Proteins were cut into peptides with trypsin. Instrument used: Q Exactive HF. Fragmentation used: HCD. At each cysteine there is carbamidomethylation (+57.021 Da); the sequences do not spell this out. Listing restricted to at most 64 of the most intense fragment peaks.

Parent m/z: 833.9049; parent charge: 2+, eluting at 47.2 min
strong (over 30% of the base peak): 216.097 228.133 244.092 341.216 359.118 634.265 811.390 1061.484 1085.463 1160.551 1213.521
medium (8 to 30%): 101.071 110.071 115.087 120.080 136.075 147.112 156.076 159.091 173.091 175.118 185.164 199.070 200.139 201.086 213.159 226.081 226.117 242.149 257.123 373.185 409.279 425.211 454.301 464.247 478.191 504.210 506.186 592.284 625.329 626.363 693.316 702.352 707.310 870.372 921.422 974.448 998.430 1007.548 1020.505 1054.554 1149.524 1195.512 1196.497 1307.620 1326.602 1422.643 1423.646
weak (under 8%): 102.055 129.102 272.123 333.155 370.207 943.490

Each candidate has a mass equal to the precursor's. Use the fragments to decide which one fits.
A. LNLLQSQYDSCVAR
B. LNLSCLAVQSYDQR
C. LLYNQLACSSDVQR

A, peptide LNLLQSQYDSCVAR. Count the b and y ions that match: 11 for A, 4 for B and 1 for C.

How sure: strong
Peak labels: 101.071 imm. Q | 136.075 imm. Y | 175.118 y1 | 200.139 a2 | 228.133 b2 | 341.216 b3 | 454.301 b4 | 592.284 y5 | 707.310 y6 | 870.372 y7 | 943.490 b8-NH3 | 998.430 y8 | 1085.463 y9 | 1195.512 y10-H2O | 1196.497 y10-NH3 | 1213.521 y10 | 1326.602 y11